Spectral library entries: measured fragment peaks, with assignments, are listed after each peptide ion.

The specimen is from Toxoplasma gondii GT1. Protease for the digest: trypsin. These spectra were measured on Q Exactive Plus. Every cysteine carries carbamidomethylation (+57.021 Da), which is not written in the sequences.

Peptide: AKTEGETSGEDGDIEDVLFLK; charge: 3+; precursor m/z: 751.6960
863.487 : 100.0 y7
1043.551 : 56.3
1277.509 : 54.5 b13
734.446 : 53.0 y6
407.265 : 46.9 y3
247.143 : 45.2
920.971 : 27.1
976.570 : 26.7 y8
520.350 : 25.1 y4
1042.532 : 24.2
346.211 : 22.7
619.418 : 20.8 y5
187.070 : 18.6 int. EG
201.123 : 16.7 int. DI-CO
260.197 : 16.5 y2
288.082 : 15.4 int. DGD
219.149 : 15.3
200.139 : 14.9 b2
1259.504 : 13.9 b13-H2O
344.145 : 13.9 int. EDV
616.297 : 13.8 b6
1263.632 : 13.4 y11
990.441 : 13.3 b10
522.279 : 13.2
862.413 : 11.1
861.392 : 7.9 b9
197.127 : 7.9
1148.618 : 7.7 y10
920.476 : 7.5
173.056 : 7.3 int. DG
1156.621 : 7.1
1105.472 : 6.8 b11
175.118 : 6.6
227.175 : 6.6
845.475 : 6.4 y7-H2O
360.229 : 6.4 int. VLF
328.185 : 6.4 int. DVL
358.163 : 6.3 int. DIE
639.256 : 6.1 b13++
521.777 : 6.1
822.407 : 5.9
302.098 : 5.9 int. GED
233.165 : 5.7
185.165 : 5.6 int. VL-CO
1091.607 : 5.6 y9
717.353 : 5.5 b7
243.133 : 5.2 int. IE
804.377 : 5.1 b8
169.132 : 5.1
430.231 : 5.1 b4
578.821 : 5.0
579.806 : 5.0
199.179 : 4.9
213.160 : 4.9 int. VL
475.254 : 4.9 int. DVLF
301.191 : 4.6 b3
995.525 : 4.6
375.152 : 4.3 int. GETS
399.152 : 4.3
216.098 : 4.3
417.162 : 4.2 int. TEGE
439.218 : 4.2
730.852 : 4.2
229.944 : 4.1
598.290 : 4.1 b6-H2O
1780.466 : 4.1
1907.228 : 4.1
817.834 : 4.1 b16++
457.231 : 4.0 int. IEDV
1305.966 : 3.9
245.076 : 3.9 int. ED
875.903 : 3.8
229.117 : 3.8 int. DI
718.342 : 3.8
387.189 : 3.7
1255.715 : 3.7
231.098 : 3.7 int. TE
630.249 : 3.7 b13-H2O++
699.348 : 3.7
227.065 : 3.6 int. ED-H2O
673.341 : 3.6
505.230 : 3.6
1077.516 : 3.5
551.716 : 3.5
311.169 : 3.4
543.176 : 3.4
490.177 : 3.2
337.721 : 3.1
192.272 : 3.0
189.086 : 3.0 int. TS
276.549 : 3.0
173.129 : 3.0
260.099 : 2.8
Assignment confidence: almost certain

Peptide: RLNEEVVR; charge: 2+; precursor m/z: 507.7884
499.274 : 100.0 prec-NH3++
175.119 : 77.6 y1
72.081 : 47.6 V immonium
86.097 : 31.0 L/I immonium
741.388 : 28.9 b6
84.081 : 25.1
642.317 : 24.6 b5
672.377 : 23.9
858.471 : 21.8 y7
840.456 : 20.1 b7
183.149 : 18.9
129.102 : 16.8
573.307 : 15.7
588.310 : 14.9
112.087 : 14.6 R-NH3 immonium
812.466 : 13.8 a7
104.053 : 13.8
158.093 : 13.8 y1-NH3
373.256 : 13.4 y3
257.160 : 13.4 y2-NH3
487.260 : 12.5
502.294 : 12.1 y4
745.379 : 12.1 y6
87.056 : 11.9 N immonium
513.275 : 11.7 b4
798.452 : 11.7
685.359 : 10.9
370.688 : 10.5
84.045 : 10.4 E-H2O immonium
102.055 : 10.2 E immonium
115.087 : 10.2
478.264 : 9.6
211.144 : 9.5
188.103 : 9.0
386.238 : 8.9
143.081 : 8.5
147.113 : 8.5
157.108 : 8.3 y1-H2O
322.163 : 7.7
101.071 : 7.4
723.398 : 7.1
955.507 : 7.0
498.783 : 6.9 prec-H2O++
399.727 : 6.4
149.074 : 6.4
228.098 : 6.2
120.081 : 6.1
740.365 : 4.0
771.451 : 4.0
74.061 : 3.9
799.445 : 3.9
319.621 : 3.9
159.077 : 3.8
216.098 : 3.8
171.076 : 3.8
459.268 : 3.7
600.332 : 3.6
200.103 : 3.5
159.113 : 3.5
625.290 : 3.5 b5-NH3
142.097 : 3.4
97.291 : 3.2
885.418 : 3.2
442.223 : 3.2
823.432 : 3.2 b7-NH3
129.066 : 3.1
113.072 : 3.0
230.634 : 3.0
713.391 : 3.0 a6
116.071 : 3.0
883.423 : 2.9
187.071 : 2.9
420.991 : 2.9
754.443 : 2.9
485.285 : 2.7 a4
728.356 : 2.7 y6-NH3
110.072 : 2.7
327.168 : 2.7
319.158 : 2.6
729.350 : 2.6
130.087 : 2.5
385.737 : 2.5
701.397 : 2.5
343.682 : 2.4
187.108 : 2.4
286.148 : 2.4
937.075 : 2.3
274.186 : 2.3 y2
301.153 : 2.3
475.754 : 2.3
560.336 : 2.2
227.102 : 2.2
312.194 : 2.1
556.276 : 2.1
228.135 : 2.1 int. LN
515.274 : 2.1
166.114 : 2.0
496.246 : 2.0 b4-NH3
143.117 : 1.9
140.082 : 1.9
Assignment confidence: almost certain

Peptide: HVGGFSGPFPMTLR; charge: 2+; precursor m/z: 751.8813
1266.626 : 100.0 y12
209.139 : 89.0 a2
237.134 : 66.0 b2
110.071 : 62.7 H immonium
627.356 : 38.1
514.272 : 37.5
742.380 : 23.8
1365.702 : 21.3 y13
841.450 : 21.3
175.118 : 14.1 y1
1005.519 : 13.7 y9
918.486 : 12.5 y8
622.364 : 12.0
1209.583 : 10.3
349.186 : 10.0
940.509 : 9.5
120.081 : 9.1 F immonium
276.145 : 8.6 b3-H2O
497.245 : 8.2
617.341 : 8.2 y5
367.195 : 8.0
133.042 : 7.9
1366.668 : 7.8
129.102 : 7.5
861.456 : 7.4 y7
138.065 : 7.4
164.118 : 7.4
1011.540 : 7.3
147.112 : 4.5
602.240 : 4.1
226.117 : 3.9
711.359 : 3.8
825.931 : 3.8
136.075 : 3.8
919.463 : 3.6
230.114 : 3.6
1152.558 : 3.6
173.092 : 3.5
950.425 : 3.4
1171.571 : 3.3
886.415 : 3.1 b9
1024.502 : 3.0
742.863 : 2.9 prec-H2O++
331.141 : 2.9
594.369 : 2.9
242.112 : 2.9 int. SGP
171.113 : 2.7
341.146 : 2.7
863.464 : 2.7
584.220 : 2.6
258.111 : 2.6
201.086 : 2.6
470.244 : 2.6
566.220 : 2.5
818.415 : 2.5
845.469 : 2.5
232.076 : 2.5
255.146 : 2.5
351.178 : 2.5 b4
665.828 : 2.5
948.549 : 2.4
258.143 : 2.4
618.331 : 2.4
1276.600 : 2.4
610.314 : 2.4
1163.529 : 2.3
314.173 : 2.3
612.319 : 2.3
192.114 : 2.3
224.101 : 2.2 int. SGP-H2O
600.309 : 2.2 y5-NH3
711.482 : 2.2
858.411 : 2.2
549.314 : 2.2
333.192 : 2.1
389.254 : 2.1 y3
289.163 : 2.1
426.215 : 2.0
385.219 : 2.0
471.118 : 1.9
216.095 : 1.9
155.081 : 1.9 int. GP
330.147 : 1.9 int. PMT
354.126 : 1.8
384.148 : 1.8
432.231 : 1.7
212.452 : 1.6
Assignment confidence: almost certain